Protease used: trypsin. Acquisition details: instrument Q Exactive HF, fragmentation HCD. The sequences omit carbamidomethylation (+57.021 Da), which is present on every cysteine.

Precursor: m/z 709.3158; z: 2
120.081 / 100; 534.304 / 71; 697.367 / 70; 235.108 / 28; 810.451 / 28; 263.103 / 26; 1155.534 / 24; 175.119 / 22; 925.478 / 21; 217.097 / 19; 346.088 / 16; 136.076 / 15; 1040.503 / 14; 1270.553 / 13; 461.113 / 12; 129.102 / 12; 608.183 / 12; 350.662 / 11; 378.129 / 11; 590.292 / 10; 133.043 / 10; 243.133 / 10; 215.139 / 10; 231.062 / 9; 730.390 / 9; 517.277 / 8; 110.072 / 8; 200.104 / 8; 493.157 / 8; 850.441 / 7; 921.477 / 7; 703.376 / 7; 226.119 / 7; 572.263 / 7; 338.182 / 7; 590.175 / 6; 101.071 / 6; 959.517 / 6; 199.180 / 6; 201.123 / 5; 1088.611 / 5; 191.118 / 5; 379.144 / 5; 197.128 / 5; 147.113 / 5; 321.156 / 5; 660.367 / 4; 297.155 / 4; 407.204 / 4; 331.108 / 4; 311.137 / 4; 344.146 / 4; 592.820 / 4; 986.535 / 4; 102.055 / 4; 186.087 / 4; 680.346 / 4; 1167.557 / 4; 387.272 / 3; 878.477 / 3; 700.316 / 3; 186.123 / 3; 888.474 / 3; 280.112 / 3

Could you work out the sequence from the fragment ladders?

For the precursor at m/z 709.3158 in charge state 2+, the neutral mass is 1416.617 Da.

Here is the y series, read from the C-terminus and starting from water plus a proton (19.018):
y1 175.119: +156.101 = R
y2 338.182: +163.063 = Y
y4 534.304: +196.122 = a gap that fits P + V (order open)
y5 697.367: +163.063 = Y
y6 810.451: +113.084 = L/I
y7 925.478: +115.027 = D
y8 1040.503: +115.025 = D
y9 1155.534: +115.031 = D
y10 1270.553: +115.019 = D
Step from the last y ion to MH+: 147.07 = F

Stepping through the b ions from the N-terminus, beginning from a proton (1.007):
b2 263.103: +262.096 = a gap that fits D + F, or M + M (order open)
b3 378.129: +115.026 = D
b4 493.157: +115.028 = D
b5 608.183: +115.026 = D

The steps fix FDDDDLY(196.122 Da)YR, where a mass stands for residues that they leave open. Any L could be I.

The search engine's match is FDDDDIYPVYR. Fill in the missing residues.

196.122 = PV (calculated 196.121)
The whole peptide comes to 1416.620 Da, against 1416.617 measured.

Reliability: 99%
Annotation: immonium F (120.081), immonium Y (136.076), y1 (175.119), internal PV (197.128), internal DD (231.062), a2 (235.108), b2 (263.103), y2-NH3 (321.156), y2 (338.182), internal DDI (344.146), internal DDD (346.088), b3 (378.129), internal DDDD (461.113), b4 (493.157), y4-NH3 (517.277), y4 (534.304), b5-H2O (590.175), b5 (608.183), y5-NH3 (680.346), y5 (697.367), prec-H2O++ (700.316), y6 (810.451), y7 (925.478), y8 (1040.503), y9 (1155.534), y10 (1270.553)